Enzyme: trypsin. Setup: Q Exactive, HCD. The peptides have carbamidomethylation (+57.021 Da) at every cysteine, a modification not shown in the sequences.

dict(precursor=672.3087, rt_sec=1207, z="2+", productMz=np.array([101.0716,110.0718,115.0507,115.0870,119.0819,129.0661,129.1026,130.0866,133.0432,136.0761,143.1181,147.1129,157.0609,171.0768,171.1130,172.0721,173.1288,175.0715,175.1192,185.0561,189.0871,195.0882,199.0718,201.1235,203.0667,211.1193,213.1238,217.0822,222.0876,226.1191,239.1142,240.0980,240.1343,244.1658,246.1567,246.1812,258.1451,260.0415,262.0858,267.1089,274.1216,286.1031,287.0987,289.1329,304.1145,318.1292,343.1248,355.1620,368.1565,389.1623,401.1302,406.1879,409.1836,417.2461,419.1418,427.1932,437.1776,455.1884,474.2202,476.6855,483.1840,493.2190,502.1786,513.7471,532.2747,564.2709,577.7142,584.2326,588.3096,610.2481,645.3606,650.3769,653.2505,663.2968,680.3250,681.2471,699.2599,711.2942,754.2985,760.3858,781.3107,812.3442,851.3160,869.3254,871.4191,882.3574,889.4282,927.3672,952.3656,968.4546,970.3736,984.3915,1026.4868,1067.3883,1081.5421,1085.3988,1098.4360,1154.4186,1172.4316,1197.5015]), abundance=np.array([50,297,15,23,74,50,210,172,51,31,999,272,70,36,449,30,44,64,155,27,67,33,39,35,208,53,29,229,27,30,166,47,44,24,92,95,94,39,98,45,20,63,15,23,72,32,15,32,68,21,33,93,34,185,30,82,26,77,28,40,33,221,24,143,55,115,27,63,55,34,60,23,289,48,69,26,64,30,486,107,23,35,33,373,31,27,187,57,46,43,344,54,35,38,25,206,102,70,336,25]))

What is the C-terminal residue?
K, lysine.

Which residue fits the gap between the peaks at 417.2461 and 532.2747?
A residue mass of 115.0269, that of aspartate (D), matches the observed gap of 115.0286.

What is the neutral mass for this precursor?
1342.603 Da. Working: subtract the proton mass 1.00728 from the m/z, then multiply by 2.

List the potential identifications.
TDTHEDLDGNVK, probability 0.99

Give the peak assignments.
imm H 110.0718 | y1-H2O 129.1026 | y1-NH3 130.0866 | y1 147.1129 | a2 189.0871 | b2-H2O 199.0718 | b2 217.0822 | y2 246.1812 | internal DGN 287.0987 | b3 318.1292 | internal THE 368.1565 | y4 417.2461 | a4 427.1932 | b4-H2O 437.1776 | b4 455.1884 | internal DTHE 483.1840 | y9(2+) 513.7471 | y5 532.2747 | y10(2+) 564.2709 | b5 584.2326 | y6 645.3606 | prec-H2O(2+) 663.2968 | b6-H2O 681.2471 | b6 699.2599 | y7 760.3858 | b7 812.3442 | y8-H2O 871.4191 | y8 889.4282 | b8 927.3672 | b9 984.3915 | y9 1026.4868 | b10 1098.4360 | b11 1197.5015